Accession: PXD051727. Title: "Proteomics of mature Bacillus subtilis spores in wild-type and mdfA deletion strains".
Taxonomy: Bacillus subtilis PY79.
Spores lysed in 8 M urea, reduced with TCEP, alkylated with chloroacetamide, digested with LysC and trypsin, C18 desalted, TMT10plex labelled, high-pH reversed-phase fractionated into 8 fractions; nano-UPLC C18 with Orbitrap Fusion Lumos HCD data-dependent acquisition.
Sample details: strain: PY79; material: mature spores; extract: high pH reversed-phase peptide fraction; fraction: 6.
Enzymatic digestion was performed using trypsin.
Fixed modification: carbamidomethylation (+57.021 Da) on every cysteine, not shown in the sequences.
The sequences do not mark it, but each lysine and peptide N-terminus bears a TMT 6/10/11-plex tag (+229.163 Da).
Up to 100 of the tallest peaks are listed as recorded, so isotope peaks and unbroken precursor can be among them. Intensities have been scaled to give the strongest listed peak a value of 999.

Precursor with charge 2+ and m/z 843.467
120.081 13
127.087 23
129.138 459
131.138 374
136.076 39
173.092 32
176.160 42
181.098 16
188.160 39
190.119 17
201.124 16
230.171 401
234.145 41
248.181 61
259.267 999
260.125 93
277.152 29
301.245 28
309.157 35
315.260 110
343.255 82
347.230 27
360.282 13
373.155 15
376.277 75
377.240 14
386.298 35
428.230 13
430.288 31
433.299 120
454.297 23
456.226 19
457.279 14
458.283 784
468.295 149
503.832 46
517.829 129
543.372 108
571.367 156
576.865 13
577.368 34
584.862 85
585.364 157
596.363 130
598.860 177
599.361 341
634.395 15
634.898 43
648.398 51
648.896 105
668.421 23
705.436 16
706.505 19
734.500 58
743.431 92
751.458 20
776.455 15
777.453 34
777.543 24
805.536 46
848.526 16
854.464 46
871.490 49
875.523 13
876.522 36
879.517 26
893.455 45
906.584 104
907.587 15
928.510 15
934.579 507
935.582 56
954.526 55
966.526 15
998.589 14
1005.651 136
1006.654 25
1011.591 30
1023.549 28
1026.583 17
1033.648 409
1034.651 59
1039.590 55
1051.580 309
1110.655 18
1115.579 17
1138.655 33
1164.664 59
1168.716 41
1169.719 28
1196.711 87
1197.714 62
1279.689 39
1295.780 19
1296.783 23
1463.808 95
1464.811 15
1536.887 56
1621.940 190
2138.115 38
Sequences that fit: {"IDIPM[Oxidation]QFYGK": "99%"}
PTMs: oxidation on M5 | Elemental formula: C73[13C]8H126N14[15N]2O20S | Monoisotopic mass: 1684.9264 Da | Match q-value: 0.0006 | Source protein: Uncharacterized lipoprotein YerH (yerH, O34629) | Position in protein: 333-342 | Organism: Bacillus subtilis | Order taken from the database: none
Labelled peaks: F immonium at 120.081, reporter at 129.138, reporter at 131.138, Y immonium at 136.076, cleaved tag at 230.171, a1 at 315.260, b1 at 343.255, int PM[Oxidation]Q at 373.155, y1 at 376.277, a2 at 430.288, y2 at 433.299, b2 at 458.283, a3 at 543.372, b3 at 571.367, y3 at 596.363, b4 at 668.421, y4 at 743.431, b5-CH4SO at 751.458, y5-NH3 at 854.464, y5 at 871.490, b6-CH4SO at 879.517, y6-CH4SO at 954.526, b7-CH4SO at 1026.583, y7-CH4SO at 1051.580, y7 at 1115.579, y8-CH4SO at 1164.664, y9-CH4SO at 1279.689